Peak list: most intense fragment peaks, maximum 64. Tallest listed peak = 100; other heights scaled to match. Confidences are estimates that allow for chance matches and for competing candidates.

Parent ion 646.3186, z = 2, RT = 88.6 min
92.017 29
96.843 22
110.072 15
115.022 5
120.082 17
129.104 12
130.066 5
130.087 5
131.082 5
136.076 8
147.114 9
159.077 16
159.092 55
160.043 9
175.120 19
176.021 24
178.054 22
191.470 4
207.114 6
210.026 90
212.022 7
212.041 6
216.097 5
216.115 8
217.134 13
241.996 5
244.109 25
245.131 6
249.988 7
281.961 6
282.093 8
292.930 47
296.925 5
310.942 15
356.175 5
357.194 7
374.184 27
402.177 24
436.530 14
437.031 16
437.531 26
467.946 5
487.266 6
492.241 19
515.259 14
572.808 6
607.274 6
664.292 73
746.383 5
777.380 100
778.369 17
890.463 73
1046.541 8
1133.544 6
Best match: SAGWLLGDETSR, probability 99%
Modified residues: none
Chemical formula: C55H86N16O20
Mass error: +1.7 ppm
Cleavages seen: 8 of 11
Measured neutral mass: 1290.623 Da
Peaks accounted for:
- 175.120: y_1
- 492.241: y_4
- 607.274: y_5
- 664.292: y_6
- 777.380: y_7
- 890.463: y_8
- 1133.544: y_10
- 159.077: b_2
- 216.097: b_3
- 402.177: b_4
- 515.259: b_5
- 131.082: a_2
- 374.184: a_4
- 487.266: a_5
- 216.115: int GW-28
- 244.109: int GW
- 357.194: int GWL
- 159.092: imm. W

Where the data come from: Proteolysis was carried out with trypsin. The mass spectrometer was Q Exactive.